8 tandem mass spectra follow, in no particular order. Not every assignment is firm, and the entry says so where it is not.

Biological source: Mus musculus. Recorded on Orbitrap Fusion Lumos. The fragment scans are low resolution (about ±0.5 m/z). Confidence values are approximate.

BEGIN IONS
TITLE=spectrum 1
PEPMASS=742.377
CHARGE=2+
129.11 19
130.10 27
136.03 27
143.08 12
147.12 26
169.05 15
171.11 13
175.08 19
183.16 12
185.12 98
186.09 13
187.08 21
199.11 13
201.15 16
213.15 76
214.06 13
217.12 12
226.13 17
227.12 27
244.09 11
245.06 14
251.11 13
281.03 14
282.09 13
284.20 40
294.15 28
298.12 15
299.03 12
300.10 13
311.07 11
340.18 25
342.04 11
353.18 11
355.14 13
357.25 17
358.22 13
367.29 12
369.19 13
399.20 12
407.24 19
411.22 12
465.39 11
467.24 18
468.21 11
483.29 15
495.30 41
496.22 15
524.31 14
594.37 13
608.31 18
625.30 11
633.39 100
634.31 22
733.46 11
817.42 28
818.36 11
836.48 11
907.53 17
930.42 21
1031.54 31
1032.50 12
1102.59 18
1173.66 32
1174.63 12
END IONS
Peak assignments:
y1 +K: 147.12
y2 +F: 294.15
y3 +L: 407.24
y5 +PE: 633.39
b2 +IV: 213.15
b3 +A: 284.20
b4 +A: 355.14
y1-18: 129.11
y1-17: 130.10
y7-98: 817.42
y9-98: 1031.54
y10-98: 1102.59
y11-98: 1173.66
a2: 185.12
b9-18 or y8-98: 930.42
parent-18^2: 733.46
y5 iso1: 634.31
y7-98 iso1: 818.36
y9-98 iso1: 1032.50
y11-98 iso1: 1174.63
Possible identities:
  IVAATLS[Phospho]DPELFK (prob. 0.95)
  IVAAT[Phospho]LSDPELFK (prob. 0.05)
Localization is not certain.
Modifications: phosphorylation on S7 | Chemical formula: C65H107N14O23P | Precursor neutral mass: 1482.739 Da

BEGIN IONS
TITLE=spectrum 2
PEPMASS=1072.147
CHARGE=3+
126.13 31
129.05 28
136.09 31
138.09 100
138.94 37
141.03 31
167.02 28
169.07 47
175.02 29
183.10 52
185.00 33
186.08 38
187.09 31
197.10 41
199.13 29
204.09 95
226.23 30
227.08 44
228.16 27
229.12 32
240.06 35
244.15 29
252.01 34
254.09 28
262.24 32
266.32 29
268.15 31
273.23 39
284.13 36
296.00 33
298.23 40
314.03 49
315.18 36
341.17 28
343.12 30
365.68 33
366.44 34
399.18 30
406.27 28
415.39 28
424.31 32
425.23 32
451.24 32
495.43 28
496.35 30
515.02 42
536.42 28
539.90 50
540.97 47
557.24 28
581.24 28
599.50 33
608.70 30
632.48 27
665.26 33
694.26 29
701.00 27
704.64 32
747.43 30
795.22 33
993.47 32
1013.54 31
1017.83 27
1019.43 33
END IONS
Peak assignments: no assignments
Possible identities: unassigned
Precursor neutral mass: 3213.419 Da

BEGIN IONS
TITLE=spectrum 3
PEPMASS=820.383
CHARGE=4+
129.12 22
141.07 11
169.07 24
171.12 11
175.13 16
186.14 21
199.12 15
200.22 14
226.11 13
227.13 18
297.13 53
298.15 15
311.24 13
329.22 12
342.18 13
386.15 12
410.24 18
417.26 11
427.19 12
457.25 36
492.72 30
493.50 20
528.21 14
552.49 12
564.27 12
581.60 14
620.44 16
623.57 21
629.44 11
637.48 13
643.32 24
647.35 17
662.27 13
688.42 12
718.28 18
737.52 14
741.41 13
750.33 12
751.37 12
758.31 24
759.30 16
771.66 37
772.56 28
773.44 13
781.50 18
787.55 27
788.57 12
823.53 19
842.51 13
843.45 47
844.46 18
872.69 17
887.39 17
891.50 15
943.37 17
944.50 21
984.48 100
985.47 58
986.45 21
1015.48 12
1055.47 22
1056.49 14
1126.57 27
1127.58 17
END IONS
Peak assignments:
y1 +R: 175.13
y3 +GP: 329.22
y4 +G: 386.15
y5 +A: 457.25
y7 +AD: 643.32
y8 +D: 758.31
y10 +PE: 984.48
y10^2: 492.72
y11 +A: 1055.47
y11^2: 528.21
y12 +A: 1126.57
y13^2 +L: 620.44
b2 +VA: 171.12
b6: 662.27
b12^2: 637.48
b14^2 +AE: 737.52
b17^2 +AQA: 872.69
b14-98^2: 688.42
b17-98^2: 823.53
b4-98 or y3-18: 311.24
b7-18 or y8-17: 741.41
y9 or b9: 887.39
y10 iso1: 985.47
y11 iso1: 1056.49
y12 iso1: 1127.58
Possible identities:
  VAAS[Phospho]PRPGAEEQAEAQAPAQLAAPEDADAGGPR (prob. 0.99)
Modifications: phosphorylation on S4 | Chemical formula: C133H213N42O53P | Precursor neutral mass: 3277.503 Da

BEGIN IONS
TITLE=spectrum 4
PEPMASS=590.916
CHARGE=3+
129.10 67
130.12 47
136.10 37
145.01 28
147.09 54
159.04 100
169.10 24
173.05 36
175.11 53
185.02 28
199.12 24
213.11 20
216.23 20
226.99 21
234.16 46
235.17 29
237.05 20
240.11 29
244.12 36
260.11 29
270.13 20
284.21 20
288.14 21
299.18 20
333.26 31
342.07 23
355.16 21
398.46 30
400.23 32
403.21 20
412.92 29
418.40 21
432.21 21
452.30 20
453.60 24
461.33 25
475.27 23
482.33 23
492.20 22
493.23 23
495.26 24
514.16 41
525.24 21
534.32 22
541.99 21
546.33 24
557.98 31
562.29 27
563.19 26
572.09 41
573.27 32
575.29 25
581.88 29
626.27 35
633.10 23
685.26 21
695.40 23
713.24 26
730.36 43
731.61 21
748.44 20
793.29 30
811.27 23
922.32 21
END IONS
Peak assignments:
y1 +K: 147.09
y2 +S: 234.16
y3 +V: 333.26
y4 +V: 432.21
y5 +N: 546.33
y7 +PS: 730.36
b2 +AT: 173.05
y1-18: 129.10
y8-98^2: 400.23
parent-98^3: 557.98
W immonium: 159.04
Possible identities:
  ATWGDGGDNS[Phospho]PSNVVSK (prob. 0.98)
Modifications: phosphorylation on S10 | Chemical formula: C70H108N21O31P | Precursor neutral mass: 1769.726 Da

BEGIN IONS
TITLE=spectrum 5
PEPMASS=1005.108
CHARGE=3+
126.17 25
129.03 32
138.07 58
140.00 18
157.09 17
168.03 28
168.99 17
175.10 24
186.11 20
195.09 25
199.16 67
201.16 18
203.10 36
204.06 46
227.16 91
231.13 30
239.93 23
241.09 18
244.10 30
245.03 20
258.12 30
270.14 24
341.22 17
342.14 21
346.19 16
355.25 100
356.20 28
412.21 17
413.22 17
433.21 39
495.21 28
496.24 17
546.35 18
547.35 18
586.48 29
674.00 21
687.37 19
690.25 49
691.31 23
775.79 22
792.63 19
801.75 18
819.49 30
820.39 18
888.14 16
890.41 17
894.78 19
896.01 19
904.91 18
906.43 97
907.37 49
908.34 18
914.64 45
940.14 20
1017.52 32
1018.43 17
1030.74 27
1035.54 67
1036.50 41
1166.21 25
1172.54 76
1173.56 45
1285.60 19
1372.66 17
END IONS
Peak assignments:
y1 +R: 175.10
y4 +GNS: 433.21
y5 +L: 546.35
y7 +GS: 690.25
y8 +E: 819.49
y9 +S: 906.43
y10 +E: 1035.54
y11 +H: 1172.54
y12 +L: 1285.60
y13 +S: 1372.66
y15^2 +QT: 801.75
y17^2 +PE: 914.64
b2 +TE: 231.13
y1-18: 157.09
y2-18: 244.10
y19-98^2: 1030.74
y22-98^2: 1166.21
a2: 203.10
y7 iso1: 691.31
y8 iso1: 820.39
y9 iso1: 907.37
y10 iso1: 1036.50
y11 iso1: 1173.56
Possible identities:
  TEPEQGTLYS[Phospho]PEQTSLHESEGSLGNSR (prob. 0.80)
  TEPEQGT[Phospho]LYSPEQTSLHESEGSLGNSR (prob. 0.10)
Localization is not certain.
Precursor neutral mass: 3012.302 Da

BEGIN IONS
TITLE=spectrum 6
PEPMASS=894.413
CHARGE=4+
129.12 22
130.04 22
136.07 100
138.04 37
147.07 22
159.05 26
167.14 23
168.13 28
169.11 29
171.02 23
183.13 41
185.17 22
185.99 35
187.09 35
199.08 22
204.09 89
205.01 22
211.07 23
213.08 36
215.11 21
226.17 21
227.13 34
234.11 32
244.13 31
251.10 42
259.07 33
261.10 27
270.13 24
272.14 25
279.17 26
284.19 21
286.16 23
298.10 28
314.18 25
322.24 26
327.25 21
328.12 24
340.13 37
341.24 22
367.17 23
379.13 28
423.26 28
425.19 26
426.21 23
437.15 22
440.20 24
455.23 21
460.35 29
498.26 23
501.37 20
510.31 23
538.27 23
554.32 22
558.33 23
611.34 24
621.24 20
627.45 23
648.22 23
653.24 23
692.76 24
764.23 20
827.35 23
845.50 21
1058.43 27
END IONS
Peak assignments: no assignments
Possible identities: unknown
Precursor neutral mass: 3573.623 Da

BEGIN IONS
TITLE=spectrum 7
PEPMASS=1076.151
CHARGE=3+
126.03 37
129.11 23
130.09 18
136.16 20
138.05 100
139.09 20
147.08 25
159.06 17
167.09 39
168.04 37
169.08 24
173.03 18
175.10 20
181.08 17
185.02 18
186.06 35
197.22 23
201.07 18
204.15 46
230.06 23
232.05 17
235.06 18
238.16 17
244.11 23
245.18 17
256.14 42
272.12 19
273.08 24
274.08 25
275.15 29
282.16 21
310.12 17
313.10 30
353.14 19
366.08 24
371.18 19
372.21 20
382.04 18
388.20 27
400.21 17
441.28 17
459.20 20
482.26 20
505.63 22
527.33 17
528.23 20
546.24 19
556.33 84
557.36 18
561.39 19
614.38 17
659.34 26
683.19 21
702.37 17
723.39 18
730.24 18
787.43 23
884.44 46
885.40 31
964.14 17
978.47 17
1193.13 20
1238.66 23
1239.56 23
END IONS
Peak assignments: no assignments
Possible identities: no peptide assigned
Precursor neutral mass: 3225.431 Da

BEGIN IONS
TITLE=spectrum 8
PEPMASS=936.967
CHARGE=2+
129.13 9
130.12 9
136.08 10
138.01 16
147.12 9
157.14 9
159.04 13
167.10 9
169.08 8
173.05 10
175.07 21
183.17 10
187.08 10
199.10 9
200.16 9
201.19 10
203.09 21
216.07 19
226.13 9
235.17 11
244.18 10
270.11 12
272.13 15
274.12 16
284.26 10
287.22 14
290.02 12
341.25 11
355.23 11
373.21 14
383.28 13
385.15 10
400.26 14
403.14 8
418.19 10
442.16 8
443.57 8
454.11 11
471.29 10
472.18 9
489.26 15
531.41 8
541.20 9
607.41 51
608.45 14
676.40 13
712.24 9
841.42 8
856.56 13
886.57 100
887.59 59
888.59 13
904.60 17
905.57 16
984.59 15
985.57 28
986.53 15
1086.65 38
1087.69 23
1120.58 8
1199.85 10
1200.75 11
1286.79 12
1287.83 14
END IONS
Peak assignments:
y2 +VR: 274.12
y3 +V: 373.21
y5 +PH: 607.41
y8 +PLS[Phospho]: 984.59
b2 +SD: 203.09
b3 +S: 290.02
b4 +Q: 418.19
b5 +A: 489.26
y1-18: 157.14
y3-18: 355.23
y6-98: 676.40
y8-98: 886.57
y9-98: 985.57
y10-98: 1086.65
y11-98: 1199.85
y12-98: 1286.79
b3-18: 272.13
b4-18: 400.26
b5-18: 471.29
a2 or y1: 175.07
y5 iso1: 608.45
y10-98 iso1: 1087.69
Possible identities:
  SDSQASLTVPLS[Phospho]PHVVR (prob. 0.99)
Modifications: phosphorylation on S12 | Chemical formula: C77H130N23O29P | Precursor neutral mass: 1871.919 Da